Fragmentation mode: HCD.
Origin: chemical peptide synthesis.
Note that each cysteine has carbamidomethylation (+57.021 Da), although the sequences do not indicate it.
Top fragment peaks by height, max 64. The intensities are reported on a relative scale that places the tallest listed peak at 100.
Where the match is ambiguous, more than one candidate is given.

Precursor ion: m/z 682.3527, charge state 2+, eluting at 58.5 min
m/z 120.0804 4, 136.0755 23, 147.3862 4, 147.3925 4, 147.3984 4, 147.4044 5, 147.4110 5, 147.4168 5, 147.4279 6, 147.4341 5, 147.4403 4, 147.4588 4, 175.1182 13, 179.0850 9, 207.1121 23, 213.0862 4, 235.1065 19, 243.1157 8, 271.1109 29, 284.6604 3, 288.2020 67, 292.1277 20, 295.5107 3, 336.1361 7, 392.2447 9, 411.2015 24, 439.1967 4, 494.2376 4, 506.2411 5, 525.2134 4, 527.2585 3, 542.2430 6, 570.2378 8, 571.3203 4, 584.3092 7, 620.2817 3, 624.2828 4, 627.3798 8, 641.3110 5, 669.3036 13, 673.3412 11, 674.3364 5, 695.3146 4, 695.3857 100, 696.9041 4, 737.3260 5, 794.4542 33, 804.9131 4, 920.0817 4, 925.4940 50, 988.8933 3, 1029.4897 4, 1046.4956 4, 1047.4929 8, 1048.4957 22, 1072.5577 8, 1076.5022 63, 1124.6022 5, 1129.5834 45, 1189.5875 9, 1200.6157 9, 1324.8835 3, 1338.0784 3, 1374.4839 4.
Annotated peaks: 175.1182 y1 +R, 288.2020 y2 +L, 695.3857 y5 +PYF, 794.4542 y6 +V, 925.4940 y7 +M, 1072.5577 y8 +F, 1129.5834 y9 +G, 1200.6157 y10 +A, 235.1065 b2 +YA, 292.1277 b3 +G, 439.1967 b4 +F, 570.2378 b5 +M, 669.3036 b6 +V, 207.1121 a2, 411.2015 a4, 542.2430 a5, 641.3110 a6, 673.3412 p-H2O²⁺, 336.1361 internal GFM, 120.0804 imm(F), 136.0755 imm(Y)
Suggested sequence: YAGFMVPYFLR, 90%
PTMs: none
Chemical formula: C68H94N14O14S
Theoretical neutral mass: 1362.6795 Da
Error: +8.3 ppm
Matched intensity: 62%
Bonds covered: 8 of 10
Neutral mass: 1362.691 Da
Stretches of unproven order: P7-F9